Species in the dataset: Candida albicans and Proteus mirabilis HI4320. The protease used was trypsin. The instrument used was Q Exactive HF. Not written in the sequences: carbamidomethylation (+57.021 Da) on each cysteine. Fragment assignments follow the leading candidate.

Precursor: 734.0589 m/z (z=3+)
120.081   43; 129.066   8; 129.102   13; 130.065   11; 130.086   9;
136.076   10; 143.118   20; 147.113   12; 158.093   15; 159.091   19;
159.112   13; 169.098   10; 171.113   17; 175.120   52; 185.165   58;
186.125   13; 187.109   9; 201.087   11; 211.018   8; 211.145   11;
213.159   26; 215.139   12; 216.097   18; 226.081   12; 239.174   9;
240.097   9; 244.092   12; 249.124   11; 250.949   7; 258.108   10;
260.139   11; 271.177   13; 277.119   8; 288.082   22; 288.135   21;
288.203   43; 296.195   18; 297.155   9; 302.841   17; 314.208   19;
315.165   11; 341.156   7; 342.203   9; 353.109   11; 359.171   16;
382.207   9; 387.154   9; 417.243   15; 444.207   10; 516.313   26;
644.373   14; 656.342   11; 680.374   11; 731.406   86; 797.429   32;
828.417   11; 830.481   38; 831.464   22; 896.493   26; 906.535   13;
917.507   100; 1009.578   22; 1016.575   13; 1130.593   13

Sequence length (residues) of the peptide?
The peptide has 20 residues.

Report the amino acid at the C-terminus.
Residue: arginine (R).

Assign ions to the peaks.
{"internal-GL-CO": 143.118, "y1-NH3+": 158.093, "W immonium": 159.091, "internal-VS-CO": 159.112, "internal-VS-H2O": 169.098, "internal-GL": 171.113, "y1+": 175.120, "a2+": 185.165, "internal-VS": 187.109, "internal-AE": 201.087, "b2+": 213.159, "internal-IT": 215.139, "internal-SQ": 216.097, "internal-EN-H2O": 226.081, "internal-AEG-H2O": 240.097, "internal-EN": 244.092, "internal-AEG": 258.108, "internal-TW-CO": 260.139, "y2-NH3+": 271.177, "internal-TW": 288.135, "y2+": 288.203, "b3-H2O+": 296.195, "internal-VSQ-H2O": 297.155, "b3+": 314.208, "internal-VSQ": 315.165, "internal-VEL": 342.203, "internal-TWA": 359.171, "y3+": 417.243, "internal-SQVE": 444.207, "y4+": 516.313, "y5+": 644.373, "y6+": 731.406, "b8+": 828.417, "y7+": 830.481, "y8+": 917.507, "y9+": 1016.575}

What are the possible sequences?
VITWAAEGLENVSVSQVELR
Conf.: 0.99

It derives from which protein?
Ribonucleoside-diphosphate reductase (nrdA, B4EZ31, Proteus mirabilis), residues 25 to 44.

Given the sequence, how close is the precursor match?
The computed m/z is 734.0585; the error is therefore +0.6 ppm.